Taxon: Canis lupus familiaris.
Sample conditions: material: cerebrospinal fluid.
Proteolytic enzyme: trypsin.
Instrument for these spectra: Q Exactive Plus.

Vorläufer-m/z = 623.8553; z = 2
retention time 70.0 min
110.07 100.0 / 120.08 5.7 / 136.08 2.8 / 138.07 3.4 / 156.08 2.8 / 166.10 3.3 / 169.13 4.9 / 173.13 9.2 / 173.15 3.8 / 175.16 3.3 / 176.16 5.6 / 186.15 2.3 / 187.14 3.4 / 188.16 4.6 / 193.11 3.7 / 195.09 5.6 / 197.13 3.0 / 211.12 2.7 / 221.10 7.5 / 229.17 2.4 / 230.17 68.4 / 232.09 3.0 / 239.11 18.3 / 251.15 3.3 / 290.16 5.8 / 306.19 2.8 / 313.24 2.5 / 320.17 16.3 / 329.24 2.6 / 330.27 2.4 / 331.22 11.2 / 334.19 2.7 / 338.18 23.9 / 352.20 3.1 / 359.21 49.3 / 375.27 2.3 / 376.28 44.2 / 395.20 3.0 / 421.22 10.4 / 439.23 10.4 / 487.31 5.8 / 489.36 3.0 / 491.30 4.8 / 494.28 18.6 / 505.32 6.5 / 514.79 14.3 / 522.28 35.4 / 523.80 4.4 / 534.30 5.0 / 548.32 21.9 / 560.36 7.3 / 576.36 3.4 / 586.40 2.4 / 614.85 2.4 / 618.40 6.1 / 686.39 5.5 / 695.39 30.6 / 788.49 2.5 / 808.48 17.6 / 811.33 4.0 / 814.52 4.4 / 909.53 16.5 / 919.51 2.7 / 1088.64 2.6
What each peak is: y1 +K(+229.16) at 376.28, y2 +D at 491.30, y3 +G at 548.32, y4 +F at 695.39, y5 +L at 808.48, y6 +T at 909.53, y7++ +H at 523.80, b3 +SLH at 338.18, b4 +T at 439.23, y7-H2O++ at 514.79, b3-H2O at 320.17, b4-H2O at 421.22, b5-H2O at 534.30, a2 at 173.13, precursor-H2O++ at 614.85, HT-CO internal at 211.12, HT-H2O internal at 221.10, HT internal at 239.11, LH internal at 251.15, LHT-H2O internal at 334.19, LHT internal at 352.20, imm(H) at 110.07, imm(F) at 120.08, intact tag at 230.17
Putative peptide: SLHTLFGDK(+229.16) [high]
Modified residues: a TMT 6/10/11-plex tag on K9
Formula: C54[13C]4H92N13[15N]O16
Precursor error: +3.2 ppm
Backbone bonds with an ion: 7 of 8
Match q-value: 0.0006
Observed mass: 1245.696 Da